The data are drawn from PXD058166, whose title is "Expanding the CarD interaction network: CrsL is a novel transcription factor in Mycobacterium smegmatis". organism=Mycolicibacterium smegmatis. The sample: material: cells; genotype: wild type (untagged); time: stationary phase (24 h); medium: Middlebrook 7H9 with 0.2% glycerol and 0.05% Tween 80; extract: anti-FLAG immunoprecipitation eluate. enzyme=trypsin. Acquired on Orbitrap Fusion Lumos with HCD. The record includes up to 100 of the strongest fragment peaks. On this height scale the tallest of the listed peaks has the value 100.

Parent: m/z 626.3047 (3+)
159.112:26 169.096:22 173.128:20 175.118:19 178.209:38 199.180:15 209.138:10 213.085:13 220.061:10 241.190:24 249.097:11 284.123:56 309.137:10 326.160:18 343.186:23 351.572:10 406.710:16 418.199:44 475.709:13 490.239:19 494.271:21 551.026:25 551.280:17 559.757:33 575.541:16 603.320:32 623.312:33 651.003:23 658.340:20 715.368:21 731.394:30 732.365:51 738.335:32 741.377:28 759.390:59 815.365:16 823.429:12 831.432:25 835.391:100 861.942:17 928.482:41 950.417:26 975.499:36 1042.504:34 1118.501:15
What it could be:
#1 WRPAFTPADPDEFTAR: confident
Chemical formula: C86H121N23O25
Monoisotopic mass: 1875.8904 Da
Bond coverage: 9 of 15
Explained peaks: 175.118 = y1 +R, 494.271 = y4 +FTA, 623.312 = y5 +E, 738.335 = y6 +D, 835.391 = y7 +P, 418.199 = y7++, 950.417 = y8 +D, 475.709 = y8++, 1118.501 = y10 +PA, 559.757 = y10++, 343.186 = b2 +WR, 658.340 = b5 +PAF, 759.390 = b6 +T, 1042.504 = b9 +PAD, 326.160 = b2-NH3, 741.377 = b6-H2O, 731.394 = a6, 169.096 = int. PA, 213.085 = int. DP, 284.123 = int. PAD
Likely interfering peptide: HQLEHEQILPRPGWVEHNPVEIWER/5 at m/z 626.52, with 490.239 = y3, 603.320 = y4, 732.365 = y5, 831.432 = y6, 928.482 = y7